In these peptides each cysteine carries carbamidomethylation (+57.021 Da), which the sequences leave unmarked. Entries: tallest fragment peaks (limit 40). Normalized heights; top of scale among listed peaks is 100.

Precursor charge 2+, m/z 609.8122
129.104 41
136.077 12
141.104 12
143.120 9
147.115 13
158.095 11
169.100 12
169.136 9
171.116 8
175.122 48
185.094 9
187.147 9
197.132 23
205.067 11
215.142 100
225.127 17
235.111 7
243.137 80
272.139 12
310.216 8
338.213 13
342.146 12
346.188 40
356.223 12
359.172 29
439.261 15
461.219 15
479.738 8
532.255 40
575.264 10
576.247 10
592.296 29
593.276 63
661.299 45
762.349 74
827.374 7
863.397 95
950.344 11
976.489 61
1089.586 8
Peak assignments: 175.122 [y_1 +R]; 346.188 [y_3 +GN]; 461.219 [y_4 +D]; 532.255 [y_5 +A]; 661.299 [y_6 +E]; 762.349 [y_7 +T]; 863.397 [y_8 +T]; 976.489 [y_9 +L]; 243.137 [b_2 +EL]; 356.223 [b_3 +L]; 158.095 [y_1-NH3]; 272.139 [y_2-NH3]; 479.738 [y_9-H2O++]; 225.127 [b_2-H2O]; 338.213 [b_3-H2O]; 439.261 [b_4-H2O]; 215.142 [a_2]
Sequence: ELLTTEADGNR, 0.99
Monoisotopic mass: 1217.5888 Da
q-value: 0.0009
Protein match: CopY/TcrY family copper transport repressor (RAK27_05980, A0AAW9JX34)
Residues: 57-67

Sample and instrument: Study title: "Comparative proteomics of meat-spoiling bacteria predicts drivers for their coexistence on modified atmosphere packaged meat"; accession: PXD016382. Sample details: material: bacterial cells; medium: meat simulation medium; time: exponential growth phase. The digestion used trypsin. The spectra come from Q Exactive HF-X, and fragmentation was by HCD.